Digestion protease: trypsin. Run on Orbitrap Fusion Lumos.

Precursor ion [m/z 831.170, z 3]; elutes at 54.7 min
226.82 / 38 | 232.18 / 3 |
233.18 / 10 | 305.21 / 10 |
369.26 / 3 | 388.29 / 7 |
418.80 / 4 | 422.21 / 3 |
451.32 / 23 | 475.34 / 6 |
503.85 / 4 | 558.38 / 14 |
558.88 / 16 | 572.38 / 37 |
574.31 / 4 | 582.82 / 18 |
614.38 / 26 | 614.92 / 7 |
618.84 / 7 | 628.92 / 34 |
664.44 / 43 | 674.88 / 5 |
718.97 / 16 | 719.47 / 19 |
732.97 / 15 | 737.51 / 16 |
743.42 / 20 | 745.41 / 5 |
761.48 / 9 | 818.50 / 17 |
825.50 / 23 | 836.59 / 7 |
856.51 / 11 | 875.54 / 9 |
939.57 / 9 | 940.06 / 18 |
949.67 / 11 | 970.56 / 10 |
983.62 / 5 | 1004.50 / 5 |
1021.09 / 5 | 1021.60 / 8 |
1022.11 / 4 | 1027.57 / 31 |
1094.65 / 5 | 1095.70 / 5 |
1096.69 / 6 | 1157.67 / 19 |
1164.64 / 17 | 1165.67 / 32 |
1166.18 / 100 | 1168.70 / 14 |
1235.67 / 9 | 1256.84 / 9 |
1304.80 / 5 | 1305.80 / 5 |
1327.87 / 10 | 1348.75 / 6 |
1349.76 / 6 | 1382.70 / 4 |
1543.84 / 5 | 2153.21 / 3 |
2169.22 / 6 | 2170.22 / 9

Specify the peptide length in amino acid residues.
Residues: 14.

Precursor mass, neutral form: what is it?
It is 2490.488 Da, since (m/z − 1.00728) × 3 gives that value.

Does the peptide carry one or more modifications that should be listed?
Yes, this peptide has a TMTpro tag on the N-terminus, a TMTpro tag on K1 and a TMTpro tag on K14.

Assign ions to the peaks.
y1 +K[TMTpro] = 451.32, y2 +Y = 614.38, y3 +E = 743.42, y4 +L = 856.51, y5 +N = 970.56, y6 +G = 1027.57, y7 +H = 1164.64, y7++ = 582.82, y8 +A = 1235.67, y9 +L = 1348.75, y9++ = 674.88, b1 +[TMTpro]-K[TMTpro] = 737.51, b1++ = 369.26, b2 +V = 836.59, b2++ = 418.80, b3 +I = 949.67, b3++ = 475.34, b4++ +G = 503.85, b5++ +H = 572.38, b6 +L = 1256.84, b6++ = 628.92, b7 +A = 1327.87, b7++ = 664.44, b8++ +H = 732.97, b9++ +G = 761.48, b10++ +N = 818.50, b12++ +LE = 939.57, b13++ +Y = 1021.09, y7-NH3++ = 574.31, p-NH3+++ = 825.50, internal HGNL = 422.21, intact tag = 305.21, b12++ isotope = 940.06, b13++ isotope = 1021.60, y9 isotope = 1349.76

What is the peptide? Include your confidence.
[TMTpro]-K[TMTpro]VIGHLAHGNLEYK[TMTpro]
Probability: 99%
Other candidates: none in contention

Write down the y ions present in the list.
y1, y2, y3, y4, y5, y6, y7, y8 and y9.